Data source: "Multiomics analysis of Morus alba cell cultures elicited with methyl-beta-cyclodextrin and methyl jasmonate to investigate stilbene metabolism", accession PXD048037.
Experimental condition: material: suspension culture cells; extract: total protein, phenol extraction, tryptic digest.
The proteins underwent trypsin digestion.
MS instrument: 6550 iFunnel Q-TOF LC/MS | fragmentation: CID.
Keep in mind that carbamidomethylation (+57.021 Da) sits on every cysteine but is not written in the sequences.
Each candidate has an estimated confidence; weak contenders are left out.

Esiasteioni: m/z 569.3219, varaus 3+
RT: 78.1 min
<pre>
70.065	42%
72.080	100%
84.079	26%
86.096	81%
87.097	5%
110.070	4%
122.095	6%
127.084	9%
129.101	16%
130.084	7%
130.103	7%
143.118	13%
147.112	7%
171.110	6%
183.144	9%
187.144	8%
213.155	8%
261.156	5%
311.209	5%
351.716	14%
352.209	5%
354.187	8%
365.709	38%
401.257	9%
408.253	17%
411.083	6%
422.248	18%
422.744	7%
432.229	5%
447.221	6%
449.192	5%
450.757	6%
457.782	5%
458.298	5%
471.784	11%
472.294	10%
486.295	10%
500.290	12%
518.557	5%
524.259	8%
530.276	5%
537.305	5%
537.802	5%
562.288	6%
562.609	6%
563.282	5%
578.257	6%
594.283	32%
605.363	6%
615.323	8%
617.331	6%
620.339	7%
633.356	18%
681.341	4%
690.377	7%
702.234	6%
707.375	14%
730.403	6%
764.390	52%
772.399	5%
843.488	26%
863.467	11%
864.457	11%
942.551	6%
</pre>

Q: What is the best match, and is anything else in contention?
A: VKEYLPIVGLADFNK
Conf.: high
Other candidates: n/a

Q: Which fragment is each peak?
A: immonium P = 70.065, immonium V = 72.080, immonium K-NH3 = 84.079, immonium L/I = 86.096, y1-H2O = 129.101, y1-NH3 = 130.084, int(GL-CO) = 143.118, y1 = 147.112, int(GL) = 171.110, y2 = 261.156, y6++ = 354.187, b6++ = 365.709, b7++ = 422.248, y8++ = 432.229, int(LADF) = 447.221, b8++ = 471.784, b9++ = 500.290, y10++ = 537.305, y10++ isotope = 537.802, y5 = 594.283, a5 = 605.363, b5 = 633.356, y6 = 707.375, b6 = 730.403, y7 = 764.390, b7 = 843.488, y8 = 863.467, b8 = 942.551

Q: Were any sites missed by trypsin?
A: 1; cleavage was missed after K2.